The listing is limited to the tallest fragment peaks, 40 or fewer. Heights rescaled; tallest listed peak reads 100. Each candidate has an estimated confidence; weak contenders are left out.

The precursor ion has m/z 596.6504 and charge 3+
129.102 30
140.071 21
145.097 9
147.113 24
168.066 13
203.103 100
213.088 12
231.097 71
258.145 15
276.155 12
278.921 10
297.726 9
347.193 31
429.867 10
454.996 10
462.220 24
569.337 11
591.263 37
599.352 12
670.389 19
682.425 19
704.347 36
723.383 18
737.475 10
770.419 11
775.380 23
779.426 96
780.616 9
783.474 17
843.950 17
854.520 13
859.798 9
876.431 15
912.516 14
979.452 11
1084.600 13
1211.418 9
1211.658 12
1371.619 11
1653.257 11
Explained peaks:
147.113  y1
276.155  y2
347.193  y3
462.220  y4
591.263  y5
704.347  y6
775.380  y7
876.431  y8
779.426  y14++
843.950  y15++
231.097  b2
599.352  b5
670.389  b6
783.474  b7
912.516  b8
1084.600  b10
129.102  y1-H2O
258.145  y2-H2O
770.419  y14-H2O++
213.088  b2-H2O
203.103  a2
Assignment: TELVRALETAIEDAEK
Match probability: 99%
Next best: none found
Formula: C76H130N20O29
Calculated monoisotopic mass: 1786.9313 Da
Error: -1.1 ppm
From protein: [histone H3]-trimethyl-L-lysine(4) demethylase (LOC113495873, A0A7E5VQQ5)
Taxon: Trichoplusia ni
Residues whose order the peaks leave open: L3-R5

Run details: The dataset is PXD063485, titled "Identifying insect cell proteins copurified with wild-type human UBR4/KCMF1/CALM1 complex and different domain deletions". Organism(s): Trichoplusia ni. Experimental condition: strain: High Five cells; material: purified recombinant human UBR4/KCMF1/CALM1 complex with copurified insect proteins; extract: HisTrap affinity and size-exclusion purification. The sample was digested using trypsin. The measurements used Orbitrap Exploris 480 as the mass spectrometer and HCD for fragmentation.